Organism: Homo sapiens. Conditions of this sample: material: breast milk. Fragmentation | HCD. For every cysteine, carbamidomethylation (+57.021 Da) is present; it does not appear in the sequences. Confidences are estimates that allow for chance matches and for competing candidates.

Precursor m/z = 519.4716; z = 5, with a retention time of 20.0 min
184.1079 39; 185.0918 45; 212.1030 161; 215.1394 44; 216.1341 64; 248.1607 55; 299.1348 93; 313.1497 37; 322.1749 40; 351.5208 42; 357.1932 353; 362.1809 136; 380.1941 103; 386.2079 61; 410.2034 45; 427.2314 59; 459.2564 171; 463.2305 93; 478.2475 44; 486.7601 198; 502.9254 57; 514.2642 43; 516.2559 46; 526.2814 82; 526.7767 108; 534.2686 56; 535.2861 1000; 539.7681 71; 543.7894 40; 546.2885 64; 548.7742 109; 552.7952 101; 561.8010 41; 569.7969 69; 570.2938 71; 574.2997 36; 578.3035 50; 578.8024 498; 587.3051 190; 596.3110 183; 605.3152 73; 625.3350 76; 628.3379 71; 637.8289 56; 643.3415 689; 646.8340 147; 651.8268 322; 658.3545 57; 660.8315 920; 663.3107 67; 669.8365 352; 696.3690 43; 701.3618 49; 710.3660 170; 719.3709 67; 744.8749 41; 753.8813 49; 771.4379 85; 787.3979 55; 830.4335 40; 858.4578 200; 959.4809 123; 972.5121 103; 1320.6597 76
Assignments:
184.11,int PN-28
185.09,int SP
212.10,int PN
215.14,a2
216.13,int SK
248.16,y2
299.13,int SPN
313.15,int PNT
322.17,y6^2+
357.19,y10^3+
362.18,b3-18
380.19,b3
386.21,y11^3+
427.23,int PNSK
459.26,y4
463.23,b4-18
478.25,y9-17^2+
486.76,y9^2+
526.28,y10-18^2+
526.78,y10-17^2+
534.27,b5-18
535.29,y10^2+
546.29,y5
552.80,b10-18^2+
561.80,b10^2+
569.80,y11-18^2+
570.29,y11-17^2+
578.80,y11^2+
596.31,b11-18^2+
605.32,b11^2+
625.34,y6-18
628.34,y12^2+
643.34,y6
660.83,b12-18^2+
663.31,b6-18
669.84,b12^2+
710.37,b13-18^2+
719.37,b13^2+
753.88,b14-18^2+
771.44,y7
972.51,y9
1320.66,b12-18
Sequence: EIHTAEIRATSEVSPNSKPSPNTK - secure
Modified residues: none
Calculated mass: 2592.3144 Da
Precursor error: +2.8 ppm
Explained intensity: 79%
Protein match: Parathyroid hormone-related protein (PTHLH, P12272)
Precursor neutral mass: 2592.322 Da
Order not fixed by the main ion series: E1-H3, T4-T10, N16-S17, P21-N22, T23-K24